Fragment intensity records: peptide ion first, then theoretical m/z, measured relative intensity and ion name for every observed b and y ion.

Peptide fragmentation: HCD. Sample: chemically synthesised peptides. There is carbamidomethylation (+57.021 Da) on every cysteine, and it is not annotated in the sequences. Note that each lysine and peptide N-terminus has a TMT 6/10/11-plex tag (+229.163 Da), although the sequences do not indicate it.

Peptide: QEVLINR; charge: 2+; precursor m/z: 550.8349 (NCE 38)
	(175.119,82) (y1)
	(289.162,10) (y2)
	(358.229,26) (b1)
	(402.246,7) (y3)
	(487.271,53) (b2)
	(515.330,12) (y4)
	(586.340,81) (b3)
	(614.398,29) (y5)
	(699.424,100) (b4)
	(743.441,28) (y6)
	(812.508,30) (b5)
	(926.551,22) (b6)

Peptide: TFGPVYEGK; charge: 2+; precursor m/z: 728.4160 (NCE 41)
	(331.218,100) (b1)
	(376.276,37) (y1)
	(433.297,98) (y2)
	(478.286,59) (b2)
	(535.308,68) (b3)
	(562.340,51) (y3)
	(632.361,13) (b4)
	(725.403,74) (y4)
	(731.429,45) (b5)
	(824.472,14) (y5)
	(894.492,23) (b6)
	(921.524,40) (y6)
	(978.546,46) (y7)
	(1023.535,24) (b7)
	(1080.556,8) (b8)
	(1125.614,30) (y8)

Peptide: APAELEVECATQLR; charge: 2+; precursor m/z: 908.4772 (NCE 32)
	(175.119,18) (y1)
	(288.203,3) (y2)
	(301.207,100) (b1)
	(398.260,4) (b2)
	(416.262,4) (y3)
	(469.297,6) (b3)
	(517.309,4) (y4)
	(588.346,4) (y5)
	(598.340,20) (b4)
	(711.424,9) (b5)
	(748.377,17) (y6)
	(758.377,6) (y13^2)
	(840.466,21) (b6)
	(877.420,12) (y7)
	(939.535,10) (b7)
	(976.488,18) (y8)
	(1068.578,12) (b8)
	(1105.531,14) (y9)
	(1218.615,15) (y10)
	(1228.608,4) (b9)
	(1299.645,3) (b10)
	(1347.657,7) (y11)
	(1400.693,3) (b11)
	(1418.694,6) (y12)
	(1515.747,68) (y13)
	(1641.836,4) (b13)

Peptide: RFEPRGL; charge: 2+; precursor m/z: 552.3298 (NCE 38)
	(132.102,1) (y1)
	(189.123,4) (y2)
	(380.221,2) (b4^2)
	(386.271,13) (b1)
	(442.277,100) (y4)
	(458.272,17) (b5^2)
	(486.782,6) (b6^2)
	(533.340,5) (b2)
	(571.320,2) (y5)
	(662.382,51) (b3)
	(718.388,10) (y6)
	(759.435,1) (b4)

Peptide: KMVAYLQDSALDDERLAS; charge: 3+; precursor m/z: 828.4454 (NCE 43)
	(294.218,19) (b1^2)
	(359.738,46) (b2^2)
	(409.272,76) (b3^2)
	(444.791,100) (b4^2)
	(446.272,22) (y4)
	(526.322,50) (b5^2)
	(575.315,67) (y5)
	(582.864,21) (b6^2)
	(587.428,23) (b1)
	(646.894,5) (b7^2)
	(690.342,27) (y6)
	(704.407,20) (b8^2)
	(718.469,17) (b2)
	(747.923,5) (b9^2)
	(805.369,8) (y7)
	(817.537,18) (b3)
	(888.574,26) (b4)
	(897.497,3) (b12^2)
	(918.453,8) (y8)
	(989.490,7) (y9)
	(1051.637,11) (b5)
	(1076.522,20) (y10)
	(1191.549,6) (y11)
	(1319.607,4) (y12)

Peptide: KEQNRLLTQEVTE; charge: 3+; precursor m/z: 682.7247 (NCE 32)
	(148.060,37) (y1)
	(249.108,92) (y2)
	(294.218,2) (b1^2)
	(348.177,2) (y3)
	(358.739,8) (b2^2)
	(557.840,8) (b5^2)
	(614.382,4) (b6^2)
	(670.924,8) (b7^2)
	(721.448,6) (b8^2)
	(785.477,17) (b9^2)
	(849.999,100) (b10^2)
	(899.533,25) (b11^2)
	(950.057,4) (b12^2)

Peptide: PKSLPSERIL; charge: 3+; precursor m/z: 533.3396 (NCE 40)
	(132.102,12) (y1)
	(245.186,8) (y2)
	(342.744,21) (b2^2)
	(357.711,5) (y6^2)
	(386.260,81) (b3^2)
	(401.287,28) (y3)
	(442.802,100) (b4^2)
	(491.328,3) (b5^2)
	(530.330,4) (y4)
	(534.845,33) (b6^2)
	(599.366,52) (b7^2)
	(617.362,13) (y5)
	(636.398,6) (y9^2)
	(714.414,85) (y6)
	(771.513,6) (b3)
	(827.499,9) (y7)
	(884.597,6) (b4)
	(914.531,14) (y8)

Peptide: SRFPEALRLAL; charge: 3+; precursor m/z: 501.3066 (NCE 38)
	(132.102,32) (y1)
	(203.139,22) (y2)
	(237.155,100) (b2^2)
	(310.690,14) (b3^2)
	(316.223,3) (y3)
	(317.202,7) (b1)
	(359.216,3) (b4^2)
	(423.737,40) (b5^2)
	(441.774,18) (y8^2)
	(459.256,55) (b6^2)
	(472.324,14) (y4)
	(473.303,5) (b2)
	(515.308,11) (y9^2)
	(515.798,36) (b7^2)
	(593.359,3) (y10^2)
	(593.848,3) (b8^2)
	(620.372,5) (b3)
	(656.445,51) (y6)
	(785.488,23) (y7)
	(882.541,37) (y8)
	(917.504,3) (b6)
	(1029.609,10) (y9)
	(1030.588,5) (b7)